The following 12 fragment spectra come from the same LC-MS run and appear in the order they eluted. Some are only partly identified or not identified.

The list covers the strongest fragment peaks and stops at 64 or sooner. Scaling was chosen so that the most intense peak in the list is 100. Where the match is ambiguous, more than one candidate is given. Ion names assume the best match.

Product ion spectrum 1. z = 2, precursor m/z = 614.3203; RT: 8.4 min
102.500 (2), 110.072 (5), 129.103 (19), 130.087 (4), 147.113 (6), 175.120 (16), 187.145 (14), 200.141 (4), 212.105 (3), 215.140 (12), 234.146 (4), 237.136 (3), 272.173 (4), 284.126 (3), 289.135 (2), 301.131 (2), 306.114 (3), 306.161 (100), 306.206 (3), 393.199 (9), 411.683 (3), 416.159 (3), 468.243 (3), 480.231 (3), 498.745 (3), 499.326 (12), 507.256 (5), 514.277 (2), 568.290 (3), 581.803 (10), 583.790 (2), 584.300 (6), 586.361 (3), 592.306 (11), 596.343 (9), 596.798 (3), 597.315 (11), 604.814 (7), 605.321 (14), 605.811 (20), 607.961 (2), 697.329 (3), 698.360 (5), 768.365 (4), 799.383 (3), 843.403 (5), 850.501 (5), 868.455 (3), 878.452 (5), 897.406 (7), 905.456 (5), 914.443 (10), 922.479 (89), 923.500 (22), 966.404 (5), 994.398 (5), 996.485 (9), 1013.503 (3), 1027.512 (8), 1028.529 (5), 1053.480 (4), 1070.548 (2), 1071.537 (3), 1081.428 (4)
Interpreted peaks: y1 at 175.120 | y2 at 306.161 | y6^2+ at 393.199 | y7 at 914.443 | y8 at 1013.503 | y8^2+ at 507.256 | b2 at 215.140 | b8 at 922.479 | y2-NH3 at 289.135 | y5-NH3 at 697.329 | y6-NH3 at 768.365 | y7-NH3 at 897.406 | y8-NH3 at 996.485 | y8-NH3^2+ at 498.745 | b8-NH3 at 905.456 | a2 at 187.145 | prec-H2O^2+ at 605.321 | prec-NH3^2+ at 605.811 | int AHRD at 480.231 | Imm-H at 110.072
Hits: {"TIVEAHRDMR": "99%"}
Precursor error: +5.7 ppm; Intensity explained: 59%

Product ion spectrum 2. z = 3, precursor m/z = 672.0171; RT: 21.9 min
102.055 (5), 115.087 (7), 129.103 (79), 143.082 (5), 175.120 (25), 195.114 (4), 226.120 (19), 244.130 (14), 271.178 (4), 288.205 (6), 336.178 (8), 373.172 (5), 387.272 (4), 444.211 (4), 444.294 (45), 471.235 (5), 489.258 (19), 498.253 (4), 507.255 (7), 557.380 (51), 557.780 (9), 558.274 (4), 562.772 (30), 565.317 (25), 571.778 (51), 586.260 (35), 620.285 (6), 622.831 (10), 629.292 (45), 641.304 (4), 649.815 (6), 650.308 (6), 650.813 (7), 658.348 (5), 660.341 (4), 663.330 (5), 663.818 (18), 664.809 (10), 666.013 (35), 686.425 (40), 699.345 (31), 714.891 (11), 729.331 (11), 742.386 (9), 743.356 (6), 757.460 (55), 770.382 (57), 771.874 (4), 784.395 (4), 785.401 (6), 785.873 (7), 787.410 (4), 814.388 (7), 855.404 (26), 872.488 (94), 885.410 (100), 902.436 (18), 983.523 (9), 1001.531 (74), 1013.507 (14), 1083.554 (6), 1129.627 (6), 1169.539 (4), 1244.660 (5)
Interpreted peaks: y1 at 175.120 | y2 at 288.205 | y3 at 387.272 | y4 at 444.294 | y5 at 557.380 | y6 at 686.425 | y7 at 757.460 | y8 at 872.488 | y9 at 1001.531 | y10 at 1129.627 | y10^2+ at 565.317 | y11 at 1244.660 | y11^2+ at 622.831 | y12^2+ at 658.348 | y13^2+ at 714.891 | b2 at 143.082 | b5 at 471.235 | b6 at 586.260 | b7 at 699.345 | b8 at 770.382 | b9 at 885.410 | b10 at 1013.507 | b10^2+ at 507.255 | b11^2+ at 571.778 | b12^2+ at 629.292 | b13^2+ at 664.809 | b14^2+ at 729.331 | b15^2+ at 785.873 | b16^2+ at 814.388 | y2-NH3 at 271.178 | y9-H2O at 983.523 | b10-H2O^2+ at 498.253 | b11-H2O^2+ at 562.772 | b12-H2O^2+ at 620.285 | b17-NH3^2+ at 855.404 | a2 at 115.087 | a8 at 742.386 | prec-H2O^3+ at 666.013 | int DK at 244.130 | int DKE at 373.172 | int ADKE at 444.211 | Imm-E at 102.055
Hits: {"AAGRDDLADKEDAELGVIR": "99%"}
Precursor error: +8.3 ppm; Intensity explained: 80%

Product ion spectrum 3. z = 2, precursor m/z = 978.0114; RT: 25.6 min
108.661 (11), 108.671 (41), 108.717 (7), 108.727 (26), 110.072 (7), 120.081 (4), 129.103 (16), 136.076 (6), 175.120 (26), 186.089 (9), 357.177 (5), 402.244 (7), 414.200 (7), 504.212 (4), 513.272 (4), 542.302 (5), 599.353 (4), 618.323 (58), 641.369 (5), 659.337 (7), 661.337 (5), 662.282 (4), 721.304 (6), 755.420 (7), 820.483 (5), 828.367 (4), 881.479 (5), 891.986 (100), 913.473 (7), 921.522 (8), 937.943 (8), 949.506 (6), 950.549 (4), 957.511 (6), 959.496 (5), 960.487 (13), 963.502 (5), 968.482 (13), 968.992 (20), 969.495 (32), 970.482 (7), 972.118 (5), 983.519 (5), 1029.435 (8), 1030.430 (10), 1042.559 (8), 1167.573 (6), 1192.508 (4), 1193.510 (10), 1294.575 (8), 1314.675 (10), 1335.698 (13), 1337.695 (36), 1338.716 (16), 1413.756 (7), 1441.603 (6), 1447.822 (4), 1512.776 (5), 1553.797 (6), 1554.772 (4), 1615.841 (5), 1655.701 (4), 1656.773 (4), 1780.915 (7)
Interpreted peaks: y1 at 175.120 | y3 at 402.244 | y5 at 618.323 | y9 at 1042.559 | y16^2+ at 891.986 | y17^2+ at 949.506 | b5 at 504.212 | b9 at 913.473 | b13 at 1337.695 | b15 at 1553.797 | b17 at 1780.915 | y4-H2O at 513.272 | y12-NH3 at 1335.698 | prec-H2O^2+ at 968.992 | prec-NH3^2+ at 969.495 | int EVQ at 357.177
Hits: {"GDMSLVGPRPIVDSEVQR": "85%"}
Precursor error: +7.2 ppm; Intensity explained: 47%

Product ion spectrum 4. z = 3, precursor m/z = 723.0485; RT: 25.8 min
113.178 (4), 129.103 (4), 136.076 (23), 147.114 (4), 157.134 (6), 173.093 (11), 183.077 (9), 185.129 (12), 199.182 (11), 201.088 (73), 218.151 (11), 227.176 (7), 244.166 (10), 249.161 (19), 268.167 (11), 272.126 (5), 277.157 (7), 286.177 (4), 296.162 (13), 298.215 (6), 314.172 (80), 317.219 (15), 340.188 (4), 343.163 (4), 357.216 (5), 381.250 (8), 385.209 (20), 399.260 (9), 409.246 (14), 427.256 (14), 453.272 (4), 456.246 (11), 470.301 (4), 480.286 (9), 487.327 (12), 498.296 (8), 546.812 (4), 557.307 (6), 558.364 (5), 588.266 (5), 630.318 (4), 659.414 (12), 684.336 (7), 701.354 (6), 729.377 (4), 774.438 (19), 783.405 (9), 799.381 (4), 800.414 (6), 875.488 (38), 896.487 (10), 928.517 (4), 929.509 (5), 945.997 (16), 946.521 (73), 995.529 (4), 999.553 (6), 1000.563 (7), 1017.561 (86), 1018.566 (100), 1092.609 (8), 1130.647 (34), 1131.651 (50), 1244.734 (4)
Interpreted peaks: y1 at 147.114 | y2 at 244.166 | y5 at 684.336 | y6 at 783.405 | y7 at 896.487 | y9 at 1092.609 | y9^2+ at 546.812 | y16^2+ at 945.997 | b2 at 277.157 | y1-H2O at 129.103 | b5-H2O at 588.266 | a2 at 249.161 | Imm-Y at 136.076
Hits: {"YLAEEHFGKPVIVYNYPK": "90%"}
Precursor error: +4.0 ppm; Intensity explained: 12%
Probably co-isolated: EAIIAATDTAGIVAK/2 at m/z 722.41, with b2 at 201.088 | y2 at 218.151 | b3 at 314.172 | y3 at 317.219 | b4 at 427.256 | y5 at 487.327 | b5 at 498.296 | y6 at 558.364 | y7 at 659.414 | y8 at 774.438 | y9 at 875.488 | y10 at 946.521 | y11 at 1017.561 | y12 at 1130.647

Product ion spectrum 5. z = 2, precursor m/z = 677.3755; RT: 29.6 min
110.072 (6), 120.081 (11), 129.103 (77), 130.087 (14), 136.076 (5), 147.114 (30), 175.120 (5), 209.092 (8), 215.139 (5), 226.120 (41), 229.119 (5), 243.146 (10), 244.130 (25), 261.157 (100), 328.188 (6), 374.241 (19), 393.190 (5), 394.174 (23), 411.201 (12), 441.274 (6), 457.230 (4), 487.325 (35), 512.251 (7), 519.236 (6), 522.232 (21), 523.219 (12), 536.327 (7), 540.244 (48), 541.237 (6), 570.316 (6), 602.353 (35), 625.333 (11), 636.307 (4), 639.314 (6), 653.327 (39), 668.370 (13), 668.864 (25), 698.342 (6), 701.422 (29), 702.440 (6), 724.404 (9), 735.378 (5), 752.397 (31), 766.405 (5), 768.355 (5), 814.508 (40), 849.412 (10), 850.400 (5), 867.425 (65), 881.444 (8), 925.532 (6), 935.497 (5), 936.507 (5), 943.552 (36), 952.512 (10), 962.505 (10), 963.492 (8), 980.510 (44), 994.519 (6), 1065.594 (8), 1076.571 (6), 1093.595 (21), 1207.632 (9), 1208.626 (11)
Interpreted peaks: y1 at 147.114 | y2 at 261.157 | y3 at 374.241 | y4 at 487.325 | y5 at 602.353 | y6 at 701.422 | y7 at 814.508 | y8 at 943.552 | y9^2+ at 536.327 | b4 at 411.201 | b5 at 540.244 | b6 at 653.327 | b7 at 752.397 | b8 at 867.425 | b9 at 980.510 | b10 at 1093.595 | b11 at 1207.632 | y1-H2O at 129.103 | y1-NH3 at 130.087 | y2-H2O at 243.146 | y2-NH3 at 244.130 | y8-H2O at 925.532 | b4-H2O at 393.190 | b4-NH3 at 394.174 | b5-H2O at 522.232 | b5-NH3 at 523.219 | b6-NH3 at 636.307 | b7-NH3 at 735.378 | b8-H2O at 849.412 | b8-NH3 at 850.400 | b9-H2O at 962.505 | b9-NH3 at 963.492 | b10-NH3 at 1076.571 | a5 at 512.251 | a6 at 625.333 | a7 at 724.404 | a9 at 952.512 | a10 at 1065.594 | prec-H2O^2+ at 668.370 | prec-NH3^2+ at 668.864 | int DL at 229.119 | int LVD at 328.188 | int LVDL at 441.274 | int ELVD at 457.230 | b11 M+1 at 1208.626
Hits: {"(pyro)-QGNKELVDLINK": "99%"}
Precursor error: +4.8 ppm; Intensity explained: 86%

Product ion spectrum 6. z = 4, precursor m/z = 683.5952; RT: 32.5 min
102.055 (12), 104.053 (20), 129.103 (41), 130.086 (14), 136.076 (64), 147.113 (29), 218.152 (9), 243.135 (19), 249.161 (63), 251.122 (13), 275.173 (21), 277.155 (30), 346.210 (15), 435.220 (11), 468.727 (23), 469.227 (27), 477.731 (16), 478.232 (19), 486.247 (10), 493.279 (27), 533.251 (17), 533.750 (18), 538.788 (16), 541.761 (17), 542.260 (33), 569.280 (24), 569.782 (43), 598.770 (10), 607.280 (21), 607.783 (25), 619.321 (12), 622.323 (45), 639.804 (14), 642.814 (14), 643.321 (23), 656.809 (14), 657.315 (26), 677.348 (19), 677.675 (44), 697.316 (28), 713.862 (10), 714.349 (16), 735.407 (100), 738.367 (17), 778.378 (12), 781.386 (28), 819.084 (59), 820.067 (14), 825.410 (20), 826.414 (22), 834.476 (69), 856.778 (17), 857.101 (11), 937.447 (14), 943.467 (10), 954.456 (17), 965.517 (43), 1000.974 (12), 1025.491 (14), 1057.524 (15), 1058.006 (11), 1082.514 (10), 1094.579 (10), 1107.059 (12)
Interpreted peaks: y1 at 147.113 | y11^2+ at 639.804 | y16^2+ at 943.467 | y17^2+ at 1000.974 | y18^2+ at 1057.524 | y19^2+ at 1107.059 | y19^3+ at 738.367 | y20^3+ at 781.386 | y21^3+ at 819.084 | y22^3+ at 856.778 | b2 at 277.155 | y1-H2O at 129.103 | y1-NH3 at 130.086 | a2 at 249.161 | Imm-E at 102.055 | Imm-M at 104.053 | Imm-Y at 136.076
Hits: {"YLLEVLDNVTRHPESDLSEDMKK": "90%"}
Precursor error: -0.6 ppm; Intensity explained: 30%
Probably co-isolated: MFRFDKEQMVIEFAGAK/3 at m/z 683.02, with y2 at 218.152 | y3 at 275.173 | y4 at 346.210 | b3 at 435.220 | y5 at 493.279 | y6 at 622.323 | b5 at 697.316 | y7 at 735.407 | b6 at 825.410 | y8 at 834.476 | b7 at 954.456 | y9 at 965.517 | b8 at 1082.514

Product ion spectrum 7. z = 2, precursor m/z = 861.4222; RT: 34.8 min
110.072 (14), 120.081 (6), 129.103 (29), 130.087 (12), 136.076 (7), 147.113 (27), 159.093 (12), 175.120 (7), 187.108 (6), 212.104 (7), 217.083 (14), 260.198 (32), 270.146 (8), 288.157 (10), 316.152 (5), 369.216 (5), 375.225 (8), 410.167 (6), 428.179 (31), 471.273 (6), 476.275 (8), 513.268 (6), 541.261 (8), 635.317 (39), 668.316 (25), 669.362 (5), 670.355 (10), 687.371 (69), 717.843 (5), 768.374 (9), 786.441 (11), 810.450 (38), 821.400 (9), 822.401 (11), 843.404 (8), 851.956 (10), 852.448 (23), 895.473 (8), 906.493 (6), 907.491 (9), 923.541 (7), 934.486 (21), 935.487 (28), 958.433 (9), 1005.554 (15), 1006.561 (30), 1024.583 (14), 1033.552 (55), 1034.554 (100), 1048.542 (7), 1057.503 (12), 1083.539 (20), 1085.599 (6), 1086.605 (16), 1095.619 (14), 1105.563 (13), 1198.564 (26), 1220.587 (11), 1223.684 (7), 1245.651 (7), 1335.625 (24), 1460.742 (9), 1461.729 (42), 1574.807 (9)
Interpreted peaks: y1 at 175.120 | y7 at 895.473 | y9 at 1083.539 | y10 at 1198.564 | y11 at 1335.625 | y11^2+ at 668.316 | y13^2+ at 768.374 | b2 at 187.108 | b3 at 288.157 | b3-H2O at 270.146 | b4-H2O at 369.216 | Imm-H at 110.072 | Imm-F at 120.081
Hits: {"SVTVHDGMELFIMSR": "99%"}
Precursor error: +1.3 ppm; Intensity explained: 16%
Probably co-isolated: RSYIDWIVPNTDLK/2 at m/z 860.46, with y1 at 147.113 | y2 at 260.198 | y3 at 375.225 | y4 at 476.275 | b5 at 635.317 | y6 at 687.371 | y7 at 786.441 | b6 at 821.400 | b7 at 934.486 | b8 at 1033.552 | y9 at 1085.599

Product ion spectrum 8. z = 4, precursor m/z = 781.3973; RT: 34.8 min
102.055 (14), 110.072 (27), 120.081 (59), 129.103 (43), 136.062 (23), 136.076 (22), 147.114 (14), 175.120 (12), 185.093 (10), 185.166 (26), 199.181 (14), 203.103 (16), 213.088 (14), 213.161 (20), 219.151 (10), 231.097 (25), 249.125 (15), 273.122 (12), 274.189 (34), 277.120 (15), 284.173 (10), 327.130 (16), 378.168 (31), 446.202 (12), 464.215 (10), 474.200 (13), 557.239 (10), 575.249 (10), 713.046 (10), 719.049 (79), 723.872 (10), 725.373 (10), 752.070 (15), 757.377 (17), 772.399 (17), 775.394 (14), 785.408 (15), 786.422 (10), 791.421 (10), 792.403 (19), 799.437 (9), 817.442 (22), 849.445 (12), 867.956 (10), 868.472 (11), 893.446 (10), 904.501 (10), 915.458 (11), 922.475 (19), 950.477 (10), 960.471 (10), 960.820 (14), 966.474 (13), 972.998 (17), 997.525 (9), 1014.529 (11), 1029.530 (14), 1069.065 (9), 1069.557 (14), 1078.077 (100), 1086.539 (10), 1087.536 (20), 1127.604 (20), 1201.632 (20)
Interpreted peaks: y1 at 147.114 | y6 at 785.408 | y7 at 922.475 | y12^2+ at 723.872 | y13^2+ at 792.403 | y16^2+ at 972.998 | y17^2+ at 1029.530 | y18^2+ at 1078.077 | y18^3+ at 719.049 | y19^2+ at 1127.604 | y19^3+ at 752.070 | b2 at 231.097 | b17^2+ at 960.471 | y1-H2O at 129.103 | y18-H2O^2+ at 1069.065 | y18-NH3^2+ at 1069.557 | b2-H2O at 213.088 | b4-H2O at 327.130 | b5-H2O at 474.200 | b6-H2O at 575.249 | a1 at 102.055 | a2 at 203.103 | int FT at 249.125 | int EF at 277.120 | int FTE at 378.168 | Imm-H at 110.072 | Imm-F at 120.081
Hits: {"ETGGFTEFVPLTFLHENAPLHHMDRVK": "90%"}
Precursor error: +5.0 ppm; Intensity explained: 56%

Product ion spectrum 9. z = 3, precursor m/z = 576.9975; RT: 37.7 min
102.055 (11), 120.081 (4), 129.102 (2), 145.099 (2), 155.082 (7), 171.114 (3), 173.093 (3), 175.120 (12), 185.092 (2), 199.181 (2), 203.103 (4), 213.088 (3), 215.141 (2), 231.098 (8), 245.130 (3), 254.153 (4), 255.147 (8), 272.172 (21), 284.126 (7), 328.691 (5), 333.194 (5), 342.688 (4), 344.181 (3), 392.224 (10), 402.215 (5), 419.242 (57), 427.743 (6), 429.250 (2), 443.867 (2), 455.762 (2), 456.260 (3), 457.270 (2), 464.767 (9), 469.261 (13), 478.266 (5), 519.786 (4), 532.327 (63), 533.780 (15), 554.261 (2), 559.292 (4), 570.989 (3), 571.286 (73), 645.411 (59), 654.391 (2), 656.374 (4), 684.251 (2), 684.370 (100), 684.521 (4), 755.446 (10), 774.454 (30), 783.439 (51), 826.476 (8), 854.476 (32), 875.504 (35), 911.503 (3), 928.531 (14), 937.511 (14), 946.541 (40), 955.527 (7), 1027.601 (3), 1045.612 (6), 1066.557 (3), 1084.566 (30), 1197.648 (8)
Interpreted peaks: y1 at 175.120 | y2 at 272.172 | y3 at 419.242 | y4 at 532.327 | y5 at 645.411 | y6 at 774.454 | y7 at 875.504 | y8 at 946.541 | y9 at 1045.612 | b4 at 456.260 | b5 at 571.286 | b6 at 684.370 | b6^2+ at 342.688 | b7 at 783.439 | b7^2+ at 392.224 | b8 at 854.476 | b8^2+ at 427.743 | b9 at 955.527 | b9^2+ at 478.266 | b10 at 1084.566 | b11 at 1197.648 | y2-NH3 at 255.147 | y3-NH3 at 402.215 | y7-H2O^2+ at 429.250 | y8-H2O at 928.531 | y8-H2O^2+ at 464.767 | y9-H2O at 1027.601 | b5-NH3 at 554.261 | b9-H2O at 937.511 | b9-H2O^2+ at 469.261 | b10-H2O at 1066.557 | b10-H2O^2+ at 533.780 | a6 at 656.374 | a7 at 755.446 | a8 at 826.476 | prec-H2O^3+ at 570.989 | int AT-CO at 145.099 | int AT-H2O at 155.082 | int LG at 171.114 | int AT at 173.093 | int TE-CO at 203.103 | int TE-H2O at 213.088 | int TE at 231.098 | int FP at 245.130 | int TEL at 344.181 | int TELL at 457.270 | Imm-E at 102.055 | Imm-F at 120.081
Hits: {"RLGEDIVATELLFPR": "99%"}
Precursor error: +7.9 ppm; Intensity explained: 94%

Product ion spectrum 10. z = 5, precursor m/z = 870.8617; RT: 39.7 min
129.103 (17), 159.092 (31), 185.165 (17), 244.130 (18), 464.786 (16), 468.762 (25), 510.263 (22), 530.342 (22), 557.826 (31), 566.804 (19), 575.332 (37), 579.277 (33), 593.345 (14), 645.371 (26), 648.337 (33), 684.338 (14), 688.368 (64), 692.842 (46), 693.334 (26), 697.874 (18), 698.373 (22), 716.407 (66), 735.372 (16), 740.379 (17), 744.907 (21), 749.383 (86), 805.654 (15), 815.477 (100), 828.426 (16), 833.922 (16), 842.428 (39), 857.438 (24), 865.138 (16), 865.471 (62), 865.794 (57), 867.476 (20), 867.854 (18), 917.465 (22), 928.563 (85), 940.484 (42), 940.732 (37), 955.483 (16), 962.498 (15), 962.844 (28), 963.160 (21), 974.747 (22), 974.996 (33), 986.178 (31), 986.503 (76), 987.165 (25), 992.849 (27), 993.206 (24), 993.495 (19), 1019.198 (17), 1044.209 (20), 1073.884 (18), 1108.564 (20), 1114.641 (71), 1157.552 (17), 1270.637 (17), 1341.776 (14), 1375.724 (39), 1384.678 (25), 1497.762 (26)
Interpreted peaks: y8 at 865.471 | y9^2+ at 468.762 | y11 at 1108.564 | y14 at 1375.724 | y14^2+ at 688.368 | y15^2+ at 744.907 | y27^3+ at 962.498 | y28^3+ at 986.178 | y29^3+ at 1019.198 | y38^5+ at 828.426 | b5 at 593.345 | b9^2+ at 510.263 | b10^2+ at 566.804 | b11^2+ at 648.337 | b12^2+ at 697.874 | b17^2+ at 940.484 | y1-H2O at 129.103 | b5-H2O at 575.332 | a2 at 185.165 | b12^2+ M+1 at 698.373
Hits: {"IVDKHPDVDIYVAAVDERLNEHGYILPGLGDAGDKIFGTK": "90%"}
Precursor error: +8.9 ppm; Intensity explained: 28%

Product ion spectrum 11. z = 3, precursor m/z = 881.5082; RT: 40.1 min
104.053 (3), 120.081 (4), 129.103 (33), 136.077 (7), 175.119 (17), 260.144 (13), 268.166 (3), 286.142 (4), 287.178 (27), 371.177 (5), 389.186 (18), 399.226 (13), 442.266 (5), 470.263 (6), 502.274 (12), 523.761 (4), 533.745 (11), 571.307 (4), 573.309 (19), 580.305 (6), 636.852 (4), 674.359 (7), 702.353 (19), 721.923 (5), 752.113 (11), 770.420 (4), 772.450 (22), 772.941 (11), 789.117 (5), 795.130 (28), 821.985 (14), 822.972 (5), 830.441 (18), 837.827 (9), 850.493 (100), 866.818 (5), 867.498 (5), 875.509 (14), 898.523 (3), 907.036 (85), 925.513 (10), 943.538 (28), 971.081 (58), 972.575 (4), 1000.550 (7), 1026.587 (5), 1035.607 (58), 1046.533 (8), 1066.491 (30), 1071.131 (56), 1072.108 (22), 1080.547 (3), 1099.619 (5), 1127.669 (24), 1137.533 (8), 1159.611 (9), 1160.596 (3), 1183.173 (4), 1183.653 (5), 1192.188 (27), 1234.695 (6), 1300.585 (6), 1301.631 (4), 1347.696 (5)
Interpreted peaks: y1 at 175.119 | y4^2+ at 287.178 | y13^2+ at 721.923 | y14^2+ at 772.450 | y15^2+ at 821.985 | y16^2+ at 850.493 | y17^2+ at 907.036 | y18^2+ at 971.081 | y19^2+ at 1035.607 | y20^2+ at 1071.131 | y21^2+ at 1127.669 | y21^3+ at 752.113 | y22^2+ at 1192.188 | y22^3+ at 795.130 | y23^3+ at 837.827 | b2 at 260.144 | b3 at 389.186 | b4 at 502.274 | b5 at 573.309 | b6 at 702.353 | b7 at 830.441 | b8 at 943.538 | b9 at 1000.550 | b10 at 1099.619 | b23^2+ at 1234.695 | y6-NH3 at 770.420 | y17-NH3^2+ at 898.523 | y22-H2O^2+ at 1183.173 | b3-H2O at 371.177 | b8-H2O at 925.513 | b11-NH3 at 1183.653 | b20-H2O^2+ at 1026.587 | a6 at 674.359 | prec-H2O^3+ at 875.509 | int KELA at 442.266 | Imm-M at 104.053
Hits: {"MKELAEKLGVTTGALTVLVDRLER": "99%"}
Precursor error: +7.2 ppm; Intensity explained: 76%

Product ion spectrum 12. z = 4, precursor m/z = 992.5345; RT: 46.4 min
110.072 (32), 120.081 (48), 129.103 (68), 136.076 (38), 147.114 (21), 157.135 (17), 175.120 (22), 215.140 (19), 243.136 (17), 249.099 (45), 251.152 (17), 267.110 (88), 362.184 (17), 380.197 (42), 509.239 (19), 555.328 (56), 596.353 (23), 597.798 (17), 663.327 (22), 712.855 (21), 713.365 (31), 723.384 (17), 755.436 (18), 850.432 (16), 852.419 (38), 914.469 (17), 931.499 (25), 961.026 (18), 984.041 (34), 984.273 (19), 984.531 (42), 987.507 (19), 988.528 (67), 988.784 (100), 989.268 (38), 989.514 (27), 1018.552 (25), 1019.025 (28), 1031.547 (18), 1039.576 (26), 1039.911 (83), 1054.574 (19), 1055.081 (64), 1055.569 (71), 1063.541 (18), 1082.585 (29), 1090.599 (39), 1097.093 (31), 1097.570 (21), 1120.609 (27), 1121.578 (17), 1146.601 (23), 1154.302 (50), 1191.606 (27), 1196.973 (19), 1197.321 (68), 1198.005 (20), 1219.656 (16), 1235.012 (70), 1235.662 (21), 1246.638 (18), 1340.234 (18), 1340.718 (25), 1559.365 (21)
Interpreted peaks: y1 at 147.114 | y18^2+ at 1054.574 | b2 at 267.110 | b3 at 380.197 | b4 at 509.239 | b6^2+ at 362.184 | b7 at 852.419 | y1-H2O at 129.103 | b2-H2O at 249.099 | Imm-H at 110.072 | Imm-F at 120.081
Hits: {"EHLETIEPNLLELEKAPDNLALLNEIFRPMHSLK": "60%"}

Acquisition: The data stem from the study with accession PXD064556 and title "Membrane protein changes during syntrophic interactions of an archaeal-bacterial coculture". The study's record names Nitratidesulfovibrio vulgaris str. Hildenborough and Methanococcus maripaludis S2. Experimental condition: material: whole cells; medium: CCMA medium, anaerobic, 37 °C; time: stationary phase. The proteins had been digested by trypsin. The measurements used Orbitrap Exploris 480 as the mass spectrometer and HCD for fragmentation.